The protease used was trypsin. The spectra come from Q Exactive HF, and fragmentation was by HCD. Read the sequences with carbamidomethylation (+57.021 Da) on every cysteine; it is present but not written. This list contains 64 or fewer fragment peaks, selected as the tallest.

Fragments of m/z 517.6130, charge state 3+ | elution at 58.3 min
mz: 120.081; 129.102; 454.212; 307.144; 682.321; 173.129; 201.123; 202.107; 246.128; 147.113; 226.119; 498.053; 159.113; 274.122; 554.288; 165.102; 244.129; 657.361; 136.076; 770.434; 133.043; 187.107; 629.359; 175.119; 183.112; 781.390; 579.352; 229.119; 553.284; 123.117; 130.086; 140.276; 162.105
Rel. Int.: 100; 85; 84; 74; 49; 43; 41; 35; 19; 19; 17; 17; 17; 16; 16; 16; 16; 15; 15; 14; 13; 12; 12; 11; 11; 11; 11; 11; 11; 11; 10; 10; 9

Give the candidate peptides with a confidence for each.
LSVDKNLVEVFCK
Estimated confidence: almost certain, 99%
Also possible: n/a

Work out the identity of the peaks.
120.08	imm. F
129.10	y_1-18
130.09	y_1-17
133.04	imm. C(cam)
147.11	y_1
159.11	internal SV-28
173.13	a_2
183.11	b_2-18
187.11	internal SV
201.12	b_2
229.12	internal VE
244.13	internal DK
307.14	y_2
454.21	y_3
553.28	y_4
629.36	a_6
657.36	b_6
682.32	y_5
770.43	b_7
781.39	y_6

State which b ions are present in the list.
b2, b6 and b7.

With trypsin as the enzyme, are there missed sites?
1 missed: after K5.

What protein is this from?
ATPase 2, plasma membrane-type (AHA2, P19456), residues 339 to 351; the same sequence is also encoded elsewhere (other genes: 4).